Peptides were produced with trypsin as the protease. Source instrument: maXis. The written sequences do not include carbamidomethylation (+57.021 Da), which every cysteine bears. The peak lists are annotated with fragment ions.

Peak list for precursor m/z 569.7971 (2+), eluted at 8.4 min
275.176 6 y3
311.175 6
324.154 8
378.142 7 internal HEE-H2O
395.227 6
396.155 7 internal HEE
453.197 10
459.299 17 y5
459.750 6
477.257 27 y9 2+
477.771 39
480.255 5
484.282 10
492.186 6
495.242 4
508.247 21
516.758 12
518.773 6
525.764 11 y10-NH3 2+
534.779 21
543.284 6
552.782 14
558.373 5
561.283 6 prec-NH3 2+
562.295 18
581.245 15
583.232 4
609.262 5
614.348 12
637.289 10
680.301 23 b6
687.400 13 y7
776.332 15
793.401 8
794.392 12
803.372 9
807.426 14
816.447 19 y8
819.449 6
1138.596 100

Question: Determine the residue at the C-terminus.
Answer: Lysine (K).

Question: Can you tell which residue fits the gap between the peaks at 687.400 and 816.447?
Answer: The observed gap, 129.047, agrees with the residue mass of glutamate (E), 129.043.

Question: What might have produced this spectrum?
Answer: ANHEEVLAAGK (prob. 0.99)

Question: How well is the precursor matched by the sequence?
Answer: Against the calculated m/z of 569.7962, the error is +1.6 ppm.

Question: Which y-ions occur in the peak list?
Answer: y3, y5, y7, y8 and y9.

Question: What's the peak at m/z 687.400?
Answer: You are looking at y7 at m/z 687.400, which corresponds to the last 7 residues (EVLAAGK), charge 1+.

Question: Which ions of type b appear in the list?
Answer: b6.